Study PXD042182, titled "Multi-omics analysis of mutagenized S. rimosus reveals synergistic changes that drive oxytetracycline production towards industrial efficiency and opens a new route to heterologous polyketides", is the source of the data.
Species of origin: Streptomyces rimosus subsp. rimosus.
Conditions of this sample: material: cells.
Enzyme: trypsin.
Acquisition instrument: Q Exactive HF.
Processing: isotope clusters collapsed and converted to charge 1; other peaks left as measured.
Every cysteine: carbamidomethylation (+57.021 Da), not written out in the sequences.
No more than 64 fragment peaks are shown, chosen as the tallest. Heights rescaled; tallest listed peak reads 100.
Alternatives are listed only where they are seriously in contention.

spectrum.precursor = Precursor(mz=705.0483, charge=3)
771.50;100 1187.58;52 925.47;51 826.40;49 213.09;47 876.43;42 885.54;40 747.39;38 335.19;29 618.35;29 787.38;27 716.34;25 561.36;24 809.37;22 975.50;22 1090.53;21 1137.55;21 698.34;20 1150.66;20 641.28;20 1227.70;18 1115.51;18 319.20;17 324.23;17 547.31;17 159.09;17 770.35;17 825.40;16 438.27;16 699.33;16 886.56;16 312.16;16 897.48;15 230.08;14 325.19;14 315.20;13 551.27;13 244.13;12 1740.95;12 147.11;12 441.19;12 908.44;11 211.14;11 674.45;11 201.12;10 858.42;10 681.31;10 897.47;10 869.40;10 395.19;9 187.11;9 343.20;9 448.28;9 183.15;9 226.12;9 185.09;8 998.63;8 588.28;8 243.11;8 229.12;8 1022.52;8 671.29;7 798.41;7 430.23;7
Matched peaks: 147.11 is y1+; 187.11 is b2+; 226.12 is b3-H2O+; 244.13 is b3+; 315.20 is a4+; 324.23 is PLL internal; 325.19 is b4-H2O+; 335.19 is y3+; 343.20 is b4+; 438.27 is INPL internal; 448.28 is y4+; 561.36 is y5+; 588.28 is b6+; 674.45 is y6+; 716.34 is b7+; 770.35 is b8-NH3+; 771.50 is y7+; 787.38 is b8+; 885.54 is y8+; 998.63 is y9+; 1115.51 is b11+; 1227.70 is y11+
Suggested sequence: VSGVMNQAVNDINPLLISTK (confident, 99%)
Modified residues: none; Theoretical neutral mass: 2112.1249 Da; Precursor mass error: -0.9 ppm; Share of listed intensity explained: 36%; Cleavages seen: 15 of 19; Protein match: Proteins of 100 residues with WXG (SRIMR7_31020, A0ABY3ZDS8); Position in protein: 16-35; Protein's organism: Streptomyces rimosus